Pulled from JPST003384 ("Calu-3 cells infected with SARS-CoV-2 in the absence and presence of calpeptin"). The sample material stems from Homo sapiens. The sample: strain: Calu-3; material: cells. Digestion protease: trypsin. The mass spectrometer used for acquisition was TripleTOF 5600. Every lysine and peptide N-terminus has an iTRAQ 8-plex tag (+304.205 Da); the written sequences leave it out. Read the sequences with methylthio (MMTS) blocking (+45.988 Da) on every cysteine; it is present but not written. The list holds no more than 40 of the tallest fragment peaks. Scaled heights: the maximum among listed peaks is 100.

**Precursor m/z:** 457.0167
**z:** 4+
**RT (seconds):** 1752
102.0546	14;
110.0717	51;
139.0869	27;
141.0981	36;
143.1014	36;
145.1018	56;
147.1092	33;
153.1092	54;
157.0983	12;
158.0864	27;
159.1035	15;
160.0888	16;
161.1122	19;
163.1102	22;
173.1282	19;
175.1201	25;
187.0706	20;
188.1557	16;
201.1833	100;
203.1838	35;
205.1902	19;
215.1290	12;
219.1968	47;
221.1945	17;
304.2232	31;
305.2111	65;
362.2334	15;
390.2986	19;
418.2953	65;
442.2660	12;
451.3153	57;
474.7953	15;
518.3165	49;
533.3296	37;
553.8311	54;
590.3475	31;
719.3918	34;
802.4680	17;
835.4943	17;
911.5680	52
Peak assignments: 451.3153 y1 +K, 835.4943 y4 +NNR, 474.7953 y5++ +I, 518.3165 y6++ +S, 553.8311 y7++ +A, 418.2953 b1 +L, 533.3296 b2 +D, 590.3475 b3 +G, 719.3918 b4 +E, 390.2986 a1, 102.0546 Imm-E, 305.2111 intact tag
Call: LDGEASINNRK, confident
Molecular formula: C63[13C]14H133N23[15N]2O25
Error: +3.4 ppm
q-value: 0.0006
Protein's organism: Homo sapiens
Measured neutral mass: 1824.038 Da